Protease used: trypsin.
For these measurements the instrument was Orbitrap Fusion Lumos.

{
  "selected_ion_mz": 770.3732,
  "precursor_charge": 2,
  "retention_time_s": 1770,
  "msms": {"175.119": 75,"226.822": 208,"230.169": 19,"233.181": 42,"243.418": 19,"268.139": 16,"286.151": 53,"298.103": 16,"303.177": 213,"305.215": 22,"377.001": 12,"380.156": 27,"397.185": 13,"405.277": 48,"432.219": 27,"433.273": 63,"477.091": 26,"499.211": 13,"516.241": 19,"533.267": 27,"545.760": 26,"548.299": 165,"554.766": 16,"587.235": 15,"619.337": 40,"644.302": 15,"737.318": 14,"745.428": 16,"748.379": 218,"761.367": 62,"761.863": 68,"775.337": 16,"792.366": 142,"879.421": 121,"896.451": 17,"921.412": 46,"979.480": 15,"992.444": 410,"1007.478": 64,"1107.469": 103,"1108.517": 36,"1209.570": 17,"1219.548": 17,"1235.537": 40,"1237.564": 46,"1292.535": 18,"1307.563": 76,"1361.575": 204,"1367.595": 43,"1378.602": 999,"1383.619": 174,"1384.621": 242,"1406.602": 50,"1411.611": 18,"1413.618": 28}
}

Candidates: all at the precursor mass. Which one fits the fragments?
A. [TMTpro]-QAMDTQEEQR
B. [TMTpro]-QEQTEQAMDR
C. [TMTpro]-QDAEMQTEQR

It's C: [TMTpro]-QDAEMQTEQR. Matching the b and y ions to the spectrum gives 8 for A, 3 for B and 16 for C.

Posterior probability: 99%
Peak assignments: y1 175.119, y2-NH3 286.151, y2 303.177, tag ion 305.215, a1 405.277, y3 432.219, b1 433.273, y4-NH3 516.241, y4 533.267, b2 548.299, b3 619.337, y5-NH3 644.302, b4 748.379, precursor-H2O++ 761.367, precursor-NH3++ 761.863, y6-NH3 775.337, y6 792.366, b5 879.421, y7 921.412, a6 979.480, y8 992.444, b6 1007.478, y9 1107.469, b7 1108.517, a8 1209.570, b8-H2O 1219.548, b8 1237.564